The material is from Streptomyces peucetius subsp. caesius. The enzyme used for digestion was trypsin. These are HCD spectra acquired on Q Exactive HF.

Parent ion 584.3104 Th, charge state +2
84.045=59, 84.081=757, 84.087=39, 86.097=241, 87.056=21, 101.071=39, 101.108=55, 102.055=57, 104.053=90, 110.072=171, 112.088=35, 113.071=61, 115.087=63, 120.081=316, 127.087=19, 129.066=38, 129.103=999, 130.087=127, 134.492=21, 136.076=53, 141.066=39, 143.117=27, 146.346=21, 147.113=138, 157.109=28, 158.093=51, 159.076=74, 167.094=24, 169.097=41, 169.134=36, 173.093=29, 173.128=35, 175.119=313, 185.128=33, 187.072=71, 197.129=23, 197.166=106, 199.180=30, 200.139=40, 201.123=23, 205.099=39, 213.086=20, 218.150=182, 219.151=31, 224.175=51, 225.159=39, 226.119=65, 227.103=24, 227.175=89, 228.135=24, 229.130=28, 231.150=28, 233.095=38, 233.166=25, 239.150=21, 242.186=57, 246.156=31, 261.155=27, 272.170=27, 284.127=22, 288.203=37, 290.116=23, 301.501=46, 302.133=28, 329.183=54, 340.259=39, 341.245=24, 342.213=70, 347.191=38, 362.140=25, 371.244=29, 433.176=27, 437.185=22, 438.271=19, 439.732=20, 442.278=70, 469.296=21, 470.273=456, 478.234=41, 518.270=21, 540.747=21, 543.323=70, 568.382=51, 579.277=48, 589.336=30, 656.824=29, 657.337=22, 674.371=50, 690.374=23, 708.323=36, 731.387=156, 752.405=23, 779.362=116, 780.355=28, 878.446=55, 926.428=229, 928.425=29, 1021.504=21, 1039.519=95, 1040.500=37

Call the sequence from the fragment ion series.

Precursor (2+) at m/z 584.3104: neutral mass 1166.606 Da.

Reading the y ions from the C-terminus, with water plus a proton (19.018) as the start:
y1 147.113: +128.095 = K
y2 218.150: +71.037 = A
y3 347.191: +129.041 = E
y4 478.234: +131.043 = M
y5 579.277: +101.043 = T
y6 708.323: +129.046 = E
y7 779.362: +71.039 = A
y8 926.428: +147.066 = F
y9 1039.519: +113.091 = L/I
Between the last y ion and the whole peptide (MH+): 128.09 = K

For the b series, read from the N-terminus and start from a proton (1.007):
b2 242.186: +241.179 = a gap that fits K + L/I (order open)
b ion 589.336: +347.150 = an unresolved gap
b ion 690.374: +101.038 = T
b ion 1021.504: +331.130 = an unresolved gap
MH+ less water exceeds the last b ion by 128.10, corresponding to K

Assigned peptide KLFAETMEAK, theoretical mass 1166.601 Da. The ladders do not distinguish L from I.

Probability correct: 99%
Peak annotations: y1-H2O 129.103 | Imm-K-NH3 84.081 | Imm-F 120.081 | Imm-L/I 86.097 | y8 926.428 | y2 218.150 | y1 147.113 | y1-NH3 130.087 | y7 779.362 | y9 1039.519 | Imm-M 104.053 | b4-H2O 442.278 | Imm-E-H2O 84.045 | b2 242.186 | Imm-E 102.055 | a1 101.108 | y3-H2O 329.183 | b2-H2O 224.175 | y5 579.277 | y4 478.234 | y2-H2O 200.139 | b2-NH3 225.159 | y3 347.191 | y6 708.323 | b5 589.336 | b3-H2O 371.244 | internal AET 302.133 | internal AETM 433.176 | internal ETM 362.140 | y2-NH3 201.123 | b6 690.374 | internal AET-H2O 284.127 | b9 1021.504